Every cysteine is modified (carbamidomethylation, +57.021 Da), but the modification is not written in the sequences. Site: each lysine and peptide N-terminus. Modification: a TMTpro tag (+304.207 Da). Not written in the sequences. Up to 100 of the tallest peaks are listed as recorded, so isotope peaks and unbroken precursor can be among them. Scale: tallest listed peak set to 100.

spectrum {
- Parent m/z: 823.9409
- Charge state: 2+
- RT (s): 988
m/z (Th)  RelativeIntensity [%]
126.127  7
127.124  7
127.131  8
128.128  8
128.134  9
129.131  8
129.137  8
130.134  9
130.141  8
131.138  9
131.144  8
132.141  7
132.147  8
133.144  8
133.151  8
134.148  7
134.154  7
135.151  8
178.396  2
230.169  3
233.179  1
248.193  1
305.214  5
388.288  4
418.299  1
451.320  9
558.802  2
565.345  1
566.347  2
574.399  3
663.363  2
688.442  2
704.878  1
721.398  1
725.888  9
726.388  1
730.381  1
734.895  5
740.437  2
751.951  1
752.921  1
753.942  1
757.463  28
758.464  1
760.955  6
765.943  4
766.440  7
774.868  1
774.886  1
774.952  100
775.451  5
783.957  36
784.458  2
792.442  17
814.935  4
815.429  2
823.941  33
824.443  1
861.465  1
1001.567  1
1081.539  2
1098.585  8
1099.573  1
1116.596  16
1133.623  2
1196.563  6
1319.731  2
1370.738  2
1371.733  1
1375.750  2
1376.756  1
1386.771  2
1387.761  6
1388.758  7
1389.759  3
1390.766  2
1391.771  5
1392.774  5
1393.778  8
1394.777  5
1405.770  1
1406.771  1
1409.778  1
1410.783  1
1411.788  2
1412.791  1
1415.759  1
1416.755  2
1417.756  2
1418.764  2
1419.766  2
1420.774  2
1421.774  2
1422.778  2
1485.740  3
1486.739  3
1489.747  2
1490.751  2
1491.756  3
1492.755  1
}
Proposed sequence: LRNS[Phospho]PEDK (prob. 0.99)
Mods: phosphorylation on S4; Molecular formula: C55[13C]14H118N15[15N]4O24P; Monoisotopic mass: 1645.8686 Da; Error: -0.8 ppm; From protein: Eukaryotic translation initiation factor 4E-binding protein 1 (EIF4EBP1, Q13541); Protein's organism: Homo sapiens; Termini: one end was not made by the enzyme; Order not shown by the fragments: P5-E6
What each peak is:
m/z 126.127: tag reporter
m/z 127.124: tag reporter
m/z 127.131: tag reporter
m/z 128.128: tag reporter
m/z 128.134: tag reporter
m/z 129.131: tag reporter
m/z 129.137: tag reporter
m/z 130.134: tag reporter
m/z 130.141: tag reporter
m/z 131.138: tag reporter
m/z 131.144: tag reporter
m/z 132.141: tag reporter
m/z 132.147: tag reporter
m/z 133.144: tag reporter
m/z 133.151: tag reporter
m/z 134.148: tag reporter
m/z 134.154: tag reporter
m/z 135.151: tag reporter
m/z 305.214: whole tag
m/z 418.299: b1
m/z 451.320: y1
m/z 566.347: y2
m/z 574.399: b2
m/z 688.442: b3
m/z 757.463: b4-H3PO4
m/z 758.464: b4-H3PO4 13C
m/z 774.952: prec-H3PO4^2+
m/z 775.451: prec-H3PO4^2+ 13C
m/z 792.442: y4
m/z 814.935: prec-H2O^2+
m/z 815.429: prec-H2O^2+ 13C
m/z 823.941: prec^2+
m/z 824.443: prec^2+ 13C
m/z 861.465: y5-H3PO4
m/z 1081.539: b6
m/z 1098.585: b7-H3PO4
m/z 1196.563: b7

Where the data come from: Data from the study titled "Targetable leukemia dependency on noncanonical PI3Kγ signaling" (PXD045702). Sample species: Homo sapiens. Urea lysis, reduction/alkylation, LysC/trypsin digestion, TMTpro-18plex labelling, Fe-NTA phosphopeptide enrichment (mini-phos), StageTip desalting; nanoLC on Accucore C18 column, Orbitrap Fusion Lumos with FAIMSpro, high-resolution MS2. Experimental condition: extract: phosphopeptide enrichment (Fe-NTA). The proteins had been digested by trypsin. Acquisition details: instrument Orbitrap Fusion Lumos, fragmentation HCD.